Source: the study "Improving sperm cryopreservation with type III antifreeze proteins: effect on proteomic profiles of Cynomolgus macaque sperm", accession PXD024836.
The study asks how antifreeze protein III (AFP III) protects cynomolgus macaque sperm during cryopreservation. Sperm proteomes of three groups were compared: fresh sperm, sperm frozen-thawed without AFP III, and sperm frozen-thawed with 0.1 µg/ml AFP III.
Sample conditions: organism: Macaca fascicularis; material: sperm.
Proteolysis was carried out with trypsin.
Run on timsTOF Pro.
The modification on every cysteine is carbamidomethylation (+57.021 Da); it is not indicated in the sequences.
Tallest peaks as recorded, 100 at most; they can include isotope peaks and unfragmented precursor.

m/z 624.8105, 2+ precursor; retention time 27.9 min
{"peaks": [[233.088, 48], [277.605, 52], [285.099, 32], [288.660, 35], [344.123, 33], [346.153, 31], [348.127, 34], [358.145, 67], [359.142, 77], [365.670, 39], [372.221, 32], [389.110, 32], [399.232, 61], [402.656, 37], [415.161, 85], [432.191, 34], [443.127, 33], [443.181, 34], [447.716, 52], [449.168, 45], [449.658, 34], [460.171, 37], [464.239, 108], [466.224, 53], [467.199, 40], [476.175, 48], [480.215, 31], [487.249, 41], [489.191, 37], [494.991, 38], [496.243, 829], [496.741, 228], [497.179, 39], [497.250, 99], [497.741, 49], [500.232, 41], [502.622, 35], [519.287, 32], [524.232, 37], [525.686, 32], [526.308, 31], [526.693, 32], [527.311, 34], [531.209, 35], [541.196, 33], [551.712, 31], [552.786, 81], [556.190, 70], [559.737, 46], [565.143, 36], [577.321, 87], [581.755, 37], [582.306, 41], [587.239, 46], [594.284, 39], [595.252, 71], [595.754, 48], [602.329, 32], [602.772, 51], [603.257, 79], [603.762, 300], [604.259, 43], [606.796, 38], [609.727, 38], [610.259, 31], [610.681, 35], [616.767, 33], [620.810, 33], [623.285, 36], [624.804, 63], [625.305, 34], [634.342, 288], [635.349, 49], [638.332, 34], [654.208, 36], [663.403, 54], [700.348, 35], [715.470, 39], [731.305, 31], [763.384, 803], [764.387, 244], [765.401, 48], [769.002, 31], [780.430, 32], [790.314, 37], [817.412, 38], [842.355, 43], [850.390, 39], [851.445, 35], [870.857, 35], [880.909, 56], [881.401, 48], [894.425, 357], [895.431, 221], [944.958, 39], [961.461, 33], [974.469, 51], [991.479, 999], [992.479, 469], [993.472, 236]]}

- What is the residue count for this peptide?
  Number of residues: 12.

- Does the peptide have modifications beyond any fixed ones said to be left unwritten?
  No, none to report.

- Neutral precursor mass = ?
  1247.606 Da, calculated as (m/z − 1.00728) × 2.

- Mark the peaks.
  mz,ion
991.479,y_9
496.243,y_9++
763.384,y_7
992.479,y_9 M+1
894.425,y_8
634.342,y_6
764.387,y_7 M+1
496.741,y_9++ M+1
895.431,y_8 M+1
464.239,y_4
577.321,y_5
415.161,internal PMEG
552.786,y_10++
624.804,p++
447.716,y_8++
635.349,y_6 M+1
625.305,p++ M+1

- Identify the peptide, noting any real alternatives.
    GSIPMEGLTTSR, 0.99

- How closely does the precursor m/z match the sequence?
  Since the calculated m/z is 624.8163, the error works out to -9.2 ppm.

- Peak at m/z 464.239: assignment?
  Ion: y_4. m/z: 464.239. Corresponds to the last 4 residues (TTSR), charge 1+.

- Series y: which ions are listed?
  y4, y5, y6, y7, y8, y9 and y10.